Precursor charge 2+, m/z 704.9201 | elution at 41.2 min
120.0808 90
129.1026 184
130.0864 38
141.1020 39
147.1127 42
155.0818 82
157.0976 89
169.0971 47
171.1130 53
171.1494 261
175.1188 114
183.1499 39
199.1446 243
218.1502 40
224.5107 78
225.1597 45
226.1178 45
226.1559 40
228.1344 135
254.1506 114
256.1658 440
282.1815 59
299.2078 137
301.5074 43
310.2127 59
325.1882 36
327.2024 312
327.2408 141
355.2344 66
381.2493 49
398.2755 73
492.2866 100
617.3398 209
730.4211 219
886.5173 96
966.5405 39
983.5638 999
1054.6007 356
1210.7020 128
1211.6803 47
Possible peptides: {"VVGVAPGVIGTGAGVR": "99%"}
PTMs: none; Molecular formula: C62H109N19O18; Calculated monoisotopic mass: 1407.8198 Da; Mass error: +4.1 ppm; Explained intensity: 84%; Bond coverage: 8 of 15; Protein: Daunorubicin-doxorubicin polyketide synthase (dnrH, Q54810); Location: 177-192; Order not fixed by the main ion series: G7-V8, G10-V15
Peak annotations: 129.10 = internal VG-CO | 141.10 = internal AP-CO | 155.08 = internal PG | 157.10 = internal VG | 169.10 = internal AP | 171.11 = internal VA | 171.15 = a2 | 175.12 = y1 | 199.14 = b2 | 226.12 = internal APG | 228.13 = internal GVA | 254.15 = internal PGV | 256.17 = b3 | 325.19 = internal GVAP | 327.20 = internal VGVA | 327.24 = a4 | 355.23 = b4 | 492.29 = y11 2+ | 617.34 = y7 | 730.42 = y8 | 886.52 = y10 | 966.54 = y11-NH3 | 983.56 = y11 | 1054.60 = y12 | 1210.70 = y14

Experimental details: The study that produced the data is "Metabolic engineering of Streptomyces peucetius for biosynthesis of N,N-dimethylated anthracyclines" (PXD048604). The sample comes from Streptomyces peucetius subsp. caesius. Biomass lysed in SDS buffer, chloroform-methanol precipitation, RapiGest, DTT/iodoacetamide, trypsin digestion, StageTip C18 desalting; nanoLC (HSS T3 C18) on Q Exactive HF, positive DDA, MaxQuant LFQ. The proteins had been digested by trypsin. The instrument in this experiment was Q Exactive HF; ions were fragmented by HCD.